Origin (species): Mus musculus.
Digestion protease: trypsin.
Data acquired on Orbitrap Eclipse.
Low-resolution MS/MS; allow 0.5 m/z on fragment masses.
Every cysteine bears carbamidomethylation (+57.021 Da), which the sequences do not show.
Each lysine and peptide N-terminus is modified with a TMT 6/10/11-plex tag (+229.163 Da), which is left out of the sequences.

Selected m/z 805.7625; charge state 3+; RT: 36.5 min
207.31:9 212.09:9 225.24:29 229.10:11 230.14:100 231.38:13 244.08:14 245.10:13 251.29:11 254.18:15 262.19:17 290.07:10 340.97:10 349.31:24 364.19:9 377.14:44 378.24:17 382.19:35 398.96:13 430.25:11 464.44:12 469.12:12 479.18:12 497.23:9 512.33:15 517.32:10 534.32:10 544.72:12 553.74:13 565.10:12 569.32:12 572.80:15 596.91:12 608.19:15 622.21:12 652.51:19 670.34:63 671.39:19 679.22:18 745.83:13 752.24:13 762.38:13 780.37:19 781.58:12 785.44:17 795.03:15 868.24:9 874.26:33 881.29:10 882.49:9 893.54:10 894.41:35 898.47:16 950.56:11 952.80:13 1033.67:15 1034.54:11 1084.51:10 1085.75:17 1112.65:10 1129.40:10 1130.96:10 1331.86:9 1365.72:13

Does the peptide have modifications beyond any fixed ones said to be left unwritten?
The answer is no.

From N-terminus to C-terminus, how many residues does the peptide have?
20 residues.

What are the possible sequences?
  FSTGGTNRPAIWIDTGIHSR	almost certain

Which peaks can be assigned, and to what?
- y6, 670.34
- b1, 377.14
- b7, 894.41
- y3-NH3, 382.19
- a1, 349.31
- b6, 780.37
- y6 isotope, 671.39
- b5, 679.22
- y7, 785.44
- y2, 262.19
- y8, 898.47
- y4, 512.33
- y2-H2O, 244.08
- b6-H2O, 762.38
- b16 2+, 952.80
- y12, 1365.72
- b4, 622.21
- y5, 569.32
- b2, 464.44
- y9, 1084.51
- b11, 1331.86

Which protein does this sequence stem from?
Carboxypeptidase A1 (Cpa1, Q7TPZ8), residues 162 to 181.

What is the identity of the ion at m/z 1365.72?
The peak at m/z 1365.72 is assigned to y12, which represents the last 12 residues (PAIWIDTGIHSR), charge 1+.

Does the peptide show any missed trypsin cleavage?
None.